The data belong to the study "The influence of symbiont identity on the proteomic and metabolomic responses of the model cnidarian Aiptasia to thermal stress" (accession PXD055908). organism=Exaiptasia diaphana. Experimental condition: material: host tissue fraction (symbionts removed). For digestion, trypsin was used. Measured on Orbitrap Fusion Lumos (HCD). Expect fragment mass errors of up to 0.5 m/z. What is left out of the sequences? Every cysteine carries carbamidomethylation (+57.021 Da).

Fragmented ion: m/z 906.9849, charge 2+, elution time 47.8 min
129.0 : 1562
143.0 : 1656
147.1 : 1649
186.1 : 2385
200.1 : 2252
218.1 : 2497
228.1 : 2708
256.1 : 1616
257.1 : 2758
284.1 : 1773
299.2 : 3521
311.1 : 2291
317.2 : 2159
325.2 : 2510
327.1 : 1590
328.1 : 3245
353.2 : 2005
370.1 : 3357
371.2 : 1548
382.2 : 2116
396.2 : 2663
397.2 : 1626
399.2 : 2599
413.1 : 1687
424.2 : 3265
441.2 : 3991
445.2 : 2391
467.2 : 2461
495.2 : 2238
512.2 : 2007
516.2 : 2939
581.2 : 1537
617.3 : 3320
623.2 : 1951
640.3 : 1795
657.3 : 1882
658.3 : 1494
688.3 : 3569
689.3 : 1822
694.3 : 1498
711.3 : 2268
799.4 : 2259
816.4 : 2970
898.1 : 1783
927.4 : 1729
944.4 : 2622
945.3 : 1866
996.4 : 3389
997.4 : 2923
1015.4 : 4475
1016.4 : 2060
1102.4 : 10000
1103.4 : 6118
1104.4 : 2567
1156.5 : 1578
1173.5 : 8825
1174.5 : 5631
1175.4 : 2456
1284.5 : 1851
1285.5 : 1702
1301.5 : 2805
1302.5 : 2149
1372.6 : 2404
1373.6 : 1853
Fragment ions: 129.0 y1-H2O, 143.0 b2, 147.1 y1, 200.1 y2-H2O, 218.1 y2, 228.1 a3, 256.1 b3, 299.2 y3-H2O, 317.2 y3, 353.2 b4-NH3, 370.1 b4, 413.1 a5, 424.2 b5-NH3, 441.2 b5, 445.2 y4, 495.2 b6-NH3, 512.2 b6, 516.2 y5, 617.3 y6, 623.2 b7-NH3, 640.3 b7, 688.3 y7, 689.3 y7 isotope, 694.3 b8-NH3, 711.3 b8, 799.4 y8-NH3, 816.4 y8, 898.1 p-H2O²⁺, 927.4 y9-NH3, 944.4 y9, 945.3 y9 isotope, 1015.4 y10, 1016.4 y10 isotope, 1102.4 y11, 1103.4 y11 isotope, 1156.5 y12-NH3, 1173.5 y12, 1174.5 y12 isotope, 1301.5 y13, 1302.5 y13 isotope, 1372.6 y14, 1373.6 y14 isotope
Assignment: AALNAAQASAQQATAQVAK
Chance of being right: 99%
Alternative assignments: none
Elemental formula: C75H129N25O27; Monoisotopic mass: 1811.9490 Da; Share of listed intensity explained: 71%; Cleavages seen: 17 of 18; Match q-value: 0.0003; Protein match: Septin (A0A913XVG2); Organism: Exaiptasia diaphana